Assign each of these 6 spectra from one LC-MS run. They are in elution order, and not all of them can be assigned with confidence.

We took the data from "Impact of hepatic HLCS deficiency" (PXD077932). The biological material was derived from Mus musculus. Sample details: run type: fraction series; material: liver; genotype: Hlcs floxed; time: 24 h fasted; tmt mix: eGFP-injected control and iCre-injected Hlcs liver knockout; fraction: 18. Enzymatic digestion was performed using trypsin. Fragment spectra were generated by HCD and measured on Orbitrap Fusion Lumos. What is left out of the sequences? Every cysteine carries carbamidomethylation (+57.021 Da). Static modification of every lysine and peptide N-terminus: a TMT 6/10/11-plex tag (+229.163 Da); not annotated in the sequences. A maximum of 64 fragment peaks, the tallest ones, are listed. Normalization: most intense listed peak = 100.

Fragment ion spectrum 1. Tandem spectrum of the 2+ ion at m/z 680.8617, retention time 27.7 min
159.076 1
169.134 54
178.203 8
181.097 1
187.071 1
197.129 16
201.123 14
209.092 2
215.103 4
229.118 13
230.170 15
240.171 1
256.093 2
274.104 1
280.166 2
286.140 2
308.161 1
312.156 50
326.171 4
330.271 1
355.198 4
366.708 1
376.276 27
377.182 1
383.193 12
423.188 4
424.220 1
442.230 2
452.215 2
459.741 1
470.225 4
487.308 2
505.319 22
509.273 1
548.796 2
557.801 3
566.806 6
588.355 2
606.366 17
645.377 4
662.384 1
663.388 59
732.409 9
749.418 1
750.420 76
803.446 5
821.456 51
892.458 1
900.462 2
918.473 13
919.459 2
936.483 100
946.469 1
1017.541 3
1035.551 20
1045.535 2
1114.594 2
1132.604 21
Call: unknown
Observed mass: 1359.709 Da

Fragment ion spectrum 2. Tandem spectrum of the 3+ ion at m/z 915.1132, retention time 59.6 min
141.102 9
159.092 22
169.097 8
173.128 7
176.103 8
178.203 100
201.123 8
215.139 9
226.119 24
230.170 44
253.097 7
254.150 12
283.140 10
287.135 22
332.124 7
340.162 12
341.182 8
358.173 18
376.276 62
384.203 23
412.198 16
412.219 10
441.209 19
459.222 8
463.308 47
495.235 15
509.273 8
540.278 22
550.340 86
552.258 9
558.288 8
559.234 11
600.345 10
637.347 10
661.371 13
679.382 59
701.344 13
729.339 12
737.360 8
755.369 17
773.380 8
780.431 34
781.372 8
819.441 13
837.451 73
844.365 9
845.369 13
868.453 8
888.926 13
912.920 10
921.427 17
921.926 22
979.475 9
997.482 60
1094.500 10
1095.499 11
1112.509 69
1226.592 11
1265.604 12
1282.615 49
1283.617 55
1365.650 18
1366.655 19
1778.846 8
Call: unidentified
Observed mass: 2742.318 Da

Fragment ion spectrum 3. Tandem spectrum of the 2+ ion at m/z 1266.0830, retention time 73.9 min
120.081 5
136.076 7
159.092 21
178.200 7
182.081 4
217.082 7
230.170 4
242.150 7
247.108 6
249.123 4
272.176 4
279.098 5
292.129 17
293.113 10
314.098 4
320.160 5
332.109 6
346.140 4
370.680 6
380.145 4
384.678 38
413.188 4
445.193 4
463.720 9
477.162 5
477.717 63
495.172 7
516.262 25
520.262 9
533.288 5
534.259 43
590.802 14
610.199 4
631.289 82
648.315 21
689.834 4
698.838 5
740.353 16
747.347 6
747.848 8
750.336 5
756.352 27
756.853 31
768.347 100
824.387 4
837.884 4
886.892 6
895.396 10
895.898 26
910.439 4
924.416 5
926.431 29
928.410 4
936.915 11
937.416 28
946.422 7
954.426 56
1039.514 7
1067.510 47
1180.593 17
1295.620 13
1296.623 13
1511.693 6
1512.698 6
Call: no reliable match
Observed mass: 2530.151 Da

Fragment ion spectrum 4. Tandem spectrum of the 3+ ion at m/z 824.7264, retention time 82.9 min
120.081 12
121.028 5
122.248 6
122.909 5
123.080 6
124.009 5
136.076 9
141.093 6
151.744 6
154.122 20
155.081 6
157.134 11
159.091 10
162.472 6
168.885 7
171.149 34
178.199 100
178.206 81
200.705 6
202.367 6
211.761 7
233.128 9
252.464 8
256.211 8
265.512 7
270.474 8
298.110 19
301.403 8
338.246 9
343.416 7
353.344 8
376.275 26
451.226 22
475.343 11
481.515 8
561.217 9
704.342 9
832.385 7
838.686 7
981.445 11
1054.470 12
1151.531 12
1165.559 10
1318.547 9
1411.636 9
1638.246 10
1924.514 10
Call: not identified
Observed mass: 2471.157 Da

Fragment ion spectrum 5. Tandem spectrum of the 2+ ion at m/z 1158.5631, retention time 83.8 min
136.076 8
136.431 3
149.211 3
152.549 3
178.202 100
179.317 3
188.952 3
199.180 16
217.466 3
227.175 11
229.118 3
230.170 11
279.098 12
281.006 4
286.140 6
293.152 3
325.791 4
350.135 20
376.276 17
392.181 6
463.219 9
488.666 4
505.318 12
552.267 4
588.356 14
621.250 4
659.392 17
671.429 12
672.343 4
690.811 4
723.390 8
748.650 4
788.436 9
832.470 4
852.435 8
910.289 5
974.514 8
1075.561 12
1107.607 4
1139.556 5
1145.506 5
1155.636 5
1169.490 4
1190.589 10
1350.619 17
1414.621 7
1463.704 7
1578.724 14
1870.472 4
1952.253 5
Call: none found
Observed mass: 2315.112 Da

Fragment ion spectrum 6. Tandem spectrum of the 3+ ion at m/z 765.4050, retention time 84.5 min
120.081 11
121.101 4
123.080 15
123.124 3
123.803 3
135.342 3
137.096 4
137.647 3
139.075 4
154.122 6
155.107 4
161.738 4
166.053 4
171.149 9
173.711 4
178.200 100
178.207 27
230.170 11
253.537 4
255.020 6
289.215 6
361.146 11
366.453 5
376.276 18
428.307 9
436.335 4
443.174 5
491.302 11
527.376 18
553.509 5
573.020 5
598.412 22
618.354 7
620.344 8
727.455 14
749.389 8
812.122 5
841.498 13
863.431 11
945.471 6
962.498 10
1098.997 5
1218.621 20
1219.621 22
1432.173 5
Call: no reliable match
Observed mass: 2293.193 Da
Some peaks fit a peptide that may have been co-isolated: VVVAENFDDIVNEEDK/3 at m/z 765.07, with 376.276 = y1 | 428.307 = b2 | 491.302 = y2 | 527.376 = b3 | 598.412 = b4 | 620.344 = y3 | 727.455 = b5 | 749.389 = y4 | 841.498 = b6 | 863.431 = y5 | 962.498 = y6 | 1218.621 = b9